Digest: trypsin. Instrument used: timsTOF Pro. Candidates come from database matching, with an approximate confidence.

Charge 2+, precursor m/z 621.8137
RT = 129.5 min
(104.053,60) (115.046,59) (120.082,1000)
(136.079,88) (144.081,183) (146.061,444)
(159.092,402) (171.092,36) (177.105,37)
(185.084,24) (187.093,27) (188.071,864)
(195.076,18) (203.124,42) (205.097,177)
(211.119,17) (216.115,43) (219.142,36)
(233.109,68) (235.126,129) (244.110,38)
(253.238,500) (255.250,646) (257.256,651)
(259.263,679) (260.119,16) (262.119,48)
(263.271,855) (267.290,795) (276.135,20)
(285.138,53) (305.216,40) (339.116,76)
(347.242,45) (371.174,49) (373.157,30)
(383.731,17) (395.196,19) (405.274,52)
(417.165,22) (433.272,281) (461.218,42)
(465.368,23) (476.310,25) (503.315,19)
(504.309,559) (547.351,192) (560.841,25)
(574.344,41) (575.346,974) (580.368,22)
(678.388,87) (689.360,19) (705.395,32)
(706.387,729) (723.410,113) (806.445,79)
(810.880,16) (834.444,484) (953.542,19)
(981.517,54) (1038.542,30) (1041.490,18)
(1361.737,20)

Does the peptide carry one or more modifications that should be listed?
Yes, the peptide has a TMTpro tag on the N-terminus.

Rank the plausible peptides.
[+304.2071]-QAAMQFGW (99%)

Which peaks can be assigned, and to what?
104.053 M immonium
120.082 F immonium
159.092 W immonium
205.097 y1
244.110 y2-H2O
262.119 y2
276.135 internal-QF
305.216 cleaved tag
405.274 a1
433.272 b1
476.310 a2
504.309 b2
547.351 a3
575.346 b3
678.388 a4
689.360 b4-NH3
706.387 b4
806.445 a5
834.444 b5
981.517 b6
1038.542 b7